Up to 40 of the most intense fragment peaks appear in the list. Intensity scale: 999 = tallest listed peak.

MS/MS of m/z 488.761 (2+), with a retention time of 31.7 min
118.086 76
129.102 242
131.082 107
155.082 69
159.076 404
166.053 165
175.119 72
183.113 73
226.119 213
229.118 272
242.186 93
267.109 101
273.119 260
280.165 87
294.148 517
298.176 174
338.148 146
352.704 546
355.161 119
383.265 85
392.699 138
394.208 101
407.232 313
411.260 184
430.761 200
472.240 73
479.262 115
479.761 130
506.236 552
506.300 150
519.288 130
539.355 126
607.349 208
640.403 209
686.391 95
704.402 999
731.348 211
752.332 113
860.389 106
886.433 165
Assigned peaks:
a2: 131.082
b2: 159.076
y1: 166.053
int(IK): 242.186
b3: 273.119
int(PTV-H2O): 280.165
y2: 294.148
int(PTV): 298.176
y6^2: 352.704
y3: 407.232
int(PTVI): 411.260
y4: 506.300
int(PTVIK): 539.355
y5: 607.349
y6-CH4SO: 640.403
y6-H2O: 686.391
y6: 704.402
Putative peptide: TGNPTVIKM[Oxidation]
Match confidence: high, 99%
Molecular formula: C41H73N11O14S
Calculated mass: 975.5059 Da
Bonds covered: 7 of 8
Measured neutral mass: 975.507 Da
Probable co-eluting peptide: EHAPAPQEV/2 at m/z 489.24, with y1 118.086, b2 267.109, b3 338.148, y4 472.240, b5 506.236, b7 731.348, b8 860.389

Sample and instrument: Organism of origin: Homo sapiens. No enzymatic digestion preceded the measurement of these peptides. MS instrument: Orbitrap Fusion Lumos | fragmentation: HCD.